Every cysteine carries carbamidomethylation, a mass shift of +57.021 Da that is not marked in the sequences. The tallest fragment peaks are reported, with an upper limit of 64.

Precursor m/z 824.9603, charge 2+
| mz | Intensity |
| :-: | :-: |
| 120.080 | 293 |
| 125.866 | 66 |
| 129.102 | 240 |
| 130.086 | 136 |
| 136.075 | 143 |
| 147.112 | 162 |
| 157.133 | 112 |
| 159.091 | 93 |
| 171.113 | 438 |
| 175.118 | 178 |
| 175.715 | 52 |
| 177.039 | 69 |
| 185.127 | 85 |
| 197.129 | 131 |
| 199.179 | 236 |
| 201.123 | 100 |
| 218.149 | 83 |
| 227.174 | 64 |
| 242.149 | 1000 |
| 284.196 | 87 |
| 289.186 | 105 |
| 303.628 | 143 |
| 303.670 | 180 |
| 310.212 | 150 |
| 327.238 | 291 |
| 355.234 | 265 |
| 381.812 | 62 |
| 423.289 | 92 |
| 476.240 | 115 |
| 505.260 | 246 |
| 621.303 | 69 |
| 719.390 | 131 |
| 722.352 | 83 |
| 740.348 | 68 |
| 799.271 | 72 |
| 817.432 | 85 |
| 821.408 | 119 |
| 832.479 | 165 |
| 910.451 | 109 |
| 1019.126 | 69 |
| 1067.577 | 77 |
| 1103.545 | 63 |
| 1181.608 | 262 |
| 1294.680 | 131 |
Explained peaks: 120.080 is immonium F, 129.102 is y1-H2O, 130.086 is y1-NH3, 147.112 is y1, 157.133 is AL-CO internal, 171.113 is b2, 185.127 is AL internal, 199.179 is LL-CO internal, 201.123 is y2-NH3, 218.149 is y2, 227.174 is LL internal, 242.149 is b3, 289.186 is y3, 327.238 is a4, 355.234 is b4, 505.260 is y5, 719.390 is y7, 832.479 is y8, 1181.608 is y11, 1294.680 is y12
Proposed peptides: {"LGALLDSFITISEAAK": "near certain, 99%"}
Modified residues: none
Monoisotopic mass: 1647.9083 Da
Error: -1.4 ppm
Bond coverage: 10 of 15
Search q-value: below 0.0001
From protein: Protein CUSTOS (CUSTOS, Q96C57)
Protein positions: 90-105
Taxon: Homo sapiens
Order not fixed by the main ion series: L1-G2, D6-F8, T10-I11, S12-E13

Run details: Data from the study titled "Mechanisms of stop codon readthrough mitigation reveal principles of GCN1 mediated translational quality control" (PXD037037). Organisms in this study: Caenorhabditis elegans and Homo sapiens. Proteins were cut into peptides with trypsin. For these measurements the instrument was Q Exactive HF and fragmentation was done by HCD.